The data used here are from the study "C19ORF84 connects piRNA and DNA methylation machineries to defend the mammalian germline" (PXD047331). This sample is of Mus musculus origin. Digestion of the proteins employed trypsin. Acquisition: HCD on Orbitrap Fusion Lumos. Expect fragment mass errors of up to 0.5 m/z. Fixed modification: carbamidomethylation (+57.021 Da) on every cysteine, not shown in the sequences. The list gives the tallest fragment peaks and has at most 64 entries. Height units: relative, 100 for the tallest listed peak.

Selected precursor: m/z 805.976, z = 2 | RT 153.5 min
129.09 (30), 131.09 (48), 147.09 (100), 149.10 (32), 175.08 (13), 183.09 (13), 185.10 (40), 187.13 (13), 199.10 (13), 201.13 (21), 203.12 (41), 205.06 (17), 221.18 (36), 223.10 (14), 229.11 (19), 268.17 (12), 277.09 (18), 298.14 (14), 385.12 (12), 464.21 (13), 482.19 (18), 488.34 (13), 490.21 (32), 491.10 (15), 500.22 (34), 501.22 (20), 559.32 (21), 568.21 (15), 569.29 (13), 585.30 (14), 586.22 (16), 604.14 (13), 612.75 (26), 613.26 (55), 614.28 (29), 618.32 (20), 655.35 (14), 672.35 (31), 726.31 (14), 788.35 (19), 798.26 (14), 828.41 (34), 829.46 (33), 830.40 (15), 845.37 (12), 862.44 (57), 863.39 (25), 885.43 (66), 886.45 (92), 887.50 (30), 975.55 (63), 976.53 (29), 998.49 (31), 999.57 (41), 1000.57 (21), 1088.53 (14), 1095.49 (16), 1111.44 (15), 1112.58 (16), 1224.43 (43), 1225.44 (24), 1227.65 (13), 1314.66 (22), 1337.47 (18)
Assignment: LALSDLLGPLKPSSSL - 99%
Formula: C73H127N17O23 | Monoisotopic mass: 1609.9291 Da | Intensity explained: 37% | Bonds covered: 9 of 15 | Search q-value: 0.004 | Protein: U3 small nucleolar RNA-associated protein 14 homolog A (Utp14a, Q640M1) | Precursor neutral mass: 1609.937 Da | Peptide ends: one end was not made by the enzyme | Residues the ladder does not order: L1-A2, P9-L10, P12-L16
Peak identities: 885.43: y9 | 975.55: b10-H2O | 862.44: b9-H2O | 613.26: b6 | 185.10: b2 | 500.22: b5 | 828.41: y8 | 490.21: y5 | 998.49: y10 | 614.28: b6 isotope | 976.53: b10-H2O isotope | 863.39: b9-H2O isotope | 201.13: y2-H2O | 618.32: y6 | 482.19: b5-H2O | 491.10: y5 isotope | 585.30: a6 | 298.14: b3 | 726.31: b7 | 385.12: b4